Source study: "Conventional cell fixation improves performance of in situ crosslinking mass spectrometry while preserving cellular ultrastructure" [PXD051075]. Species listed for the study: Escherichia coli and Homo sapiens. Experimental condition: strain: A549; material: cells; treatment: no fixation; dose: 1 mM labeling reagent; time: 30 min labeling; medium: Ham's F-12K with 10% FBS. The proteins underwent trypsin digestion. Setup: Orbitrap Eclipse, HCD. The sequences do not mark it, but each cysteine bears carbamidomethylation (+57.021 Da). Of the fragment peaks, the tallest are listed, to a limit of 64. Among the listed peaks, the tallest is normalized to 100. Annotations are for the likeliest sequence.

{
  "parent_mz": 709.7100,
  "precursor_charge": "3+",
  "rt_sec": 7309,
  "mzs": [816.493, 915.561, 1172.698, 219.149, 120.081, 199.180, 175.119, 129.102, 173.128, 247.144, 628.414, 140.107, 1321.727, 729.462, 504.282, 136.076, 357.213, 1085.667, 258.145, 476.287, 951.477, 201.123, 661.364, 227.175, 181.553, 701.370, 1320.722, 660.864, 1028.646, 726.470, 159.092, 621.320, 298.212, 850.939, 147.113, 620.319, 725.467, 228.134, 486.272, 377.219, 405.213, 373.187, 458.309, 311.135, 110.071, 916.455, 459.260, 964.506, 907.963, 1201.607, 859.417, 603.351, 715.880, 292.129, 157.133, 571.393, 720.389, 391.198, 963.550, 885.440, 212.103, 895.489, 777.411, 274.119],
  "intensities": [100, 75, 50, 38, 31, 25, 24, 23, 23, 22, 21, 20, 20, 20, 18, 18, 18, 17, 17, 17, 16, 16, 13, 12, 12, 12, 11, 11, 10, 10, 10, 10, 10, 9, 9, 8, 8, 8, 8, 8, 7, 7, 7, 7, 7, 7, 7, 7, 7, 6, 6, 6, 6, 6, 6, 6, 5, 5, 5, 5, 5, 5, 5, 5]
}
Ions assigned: y1+ = 175.119, y6+ = 895.489, y10+ = 1320.722, y10++ = 660.864, b2+ = 201.123, b13++ = 777.411, a2+ = 173.128, Imm-H = 110.071, Imm-F = 120.081, Imm-Y = 136.076, y10++ isotope = 661.364
Ranking:
1. TVINFTMPNTIK(+56.03)HYVHR (35%)
Observed mass: 2126.108 Da